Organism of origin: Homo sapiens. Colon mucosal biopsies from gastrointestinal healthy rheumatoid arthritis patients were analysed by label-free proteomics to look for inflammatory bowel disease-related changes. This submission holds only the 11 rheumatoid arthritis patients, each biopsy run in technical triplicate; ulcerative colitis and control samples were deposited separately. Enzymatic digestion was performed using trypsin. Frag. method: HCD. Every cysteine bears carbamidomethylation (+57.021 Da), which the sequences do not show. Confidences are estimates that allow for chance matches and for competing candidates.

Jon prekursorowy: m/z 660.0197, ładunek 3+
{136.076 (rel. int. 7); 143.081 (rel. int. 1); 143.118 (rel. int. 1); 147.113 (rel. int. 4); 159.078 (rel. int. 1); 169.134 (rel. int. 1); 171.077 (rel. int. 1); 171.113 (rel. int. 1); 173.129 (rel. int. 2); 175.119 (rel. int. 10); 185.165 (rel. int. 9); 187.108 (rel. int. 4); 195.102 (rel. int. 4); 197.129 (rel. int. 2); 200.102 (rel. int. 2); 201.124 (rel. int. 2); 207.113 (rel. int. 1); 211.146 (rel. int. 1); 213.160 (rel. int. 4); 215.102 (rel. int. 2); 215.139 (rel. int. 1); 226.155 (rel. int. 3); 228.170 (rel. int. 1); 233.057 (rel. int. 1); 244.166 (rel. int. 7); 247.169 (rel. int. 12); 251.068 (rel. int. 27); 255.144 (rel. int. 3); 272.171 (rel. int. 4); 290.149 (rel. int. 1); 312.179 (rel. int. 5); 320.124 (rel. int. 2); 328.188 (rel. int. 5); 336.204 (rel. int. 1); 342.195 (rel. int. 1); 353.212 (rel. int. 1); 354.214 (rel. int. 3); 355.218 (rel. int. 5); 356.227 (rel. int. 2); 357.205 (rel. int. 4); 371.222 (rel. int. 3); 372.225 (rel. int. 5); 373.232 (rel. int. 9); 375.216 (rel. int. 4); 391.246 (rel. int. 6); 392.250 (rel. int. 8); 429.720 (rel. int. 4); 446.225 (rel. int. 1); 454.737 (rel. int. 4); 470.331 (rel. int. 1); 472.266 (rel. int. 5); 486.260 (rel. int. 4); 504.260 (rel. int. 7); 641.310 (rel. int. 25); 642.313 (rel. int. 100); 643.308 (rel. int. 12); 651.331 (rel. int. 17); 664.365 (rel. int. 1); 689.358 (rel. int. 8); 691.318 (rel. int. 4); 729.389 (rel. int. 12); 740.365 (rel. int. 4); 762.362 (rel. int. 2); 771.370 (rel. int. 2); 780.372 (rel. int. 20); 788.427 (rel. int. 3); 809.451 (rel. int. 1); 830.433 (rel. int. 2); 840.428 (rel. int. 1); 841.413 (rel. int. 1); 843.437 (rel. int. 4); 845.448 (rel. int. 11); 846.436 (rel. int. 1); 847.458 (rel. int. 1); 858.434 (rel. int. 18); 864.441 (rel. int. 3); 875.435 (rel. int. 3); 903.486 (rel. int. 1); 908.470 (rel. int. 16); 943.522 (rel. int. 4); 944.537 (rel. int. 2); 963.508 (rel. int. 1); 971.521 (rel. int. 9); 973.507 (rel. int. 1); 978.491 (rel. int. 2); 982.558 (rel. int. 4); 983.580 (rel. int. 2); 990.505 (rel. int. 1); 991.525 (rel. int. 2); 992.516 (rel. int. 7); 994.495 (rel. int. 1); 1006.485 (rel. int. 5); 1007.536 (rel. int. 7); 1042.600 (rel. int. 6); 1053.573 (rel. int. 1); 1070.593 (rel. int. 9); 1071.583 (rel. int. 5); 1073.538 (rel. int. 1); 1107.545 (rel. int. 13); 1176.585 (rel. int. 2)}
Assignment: RKEVTDEIVKEFMTPR (almost certain)
Modifications: none | Calculated monoisotopic mass: 1977.0353 Da | Explained intensity: 27% | Bonds covered: 9 of 15 | From protein: Tryptophan--tRNA ligase, cytoplasmic (WARS1, P23381) | Species: Homo sapiens | Observed mass: 1977.037 Da | Residues whose order the peaks leave open: R1-D6, M13-T14
Interpreted peaks:
175.12: y1+
272.17: y2+
504.26: y4+
651.33: y5+
780.37: y6+
908.47: y7+
454.74: y7++
1007.54: y8+
729.39: b6+
858.43: b7+
429.72: b7++
971.52: b8+
486.26: b8++
1070.59: b9+
664.37: b11++
255.14: y2-NH3+
762.36: y6-H2O+
446.23: y7-NH3++
990.51: y8-NH3+
840.43: b7-H2O+
841.41: b7-NH3+
830.43: a7+
943.52: a8+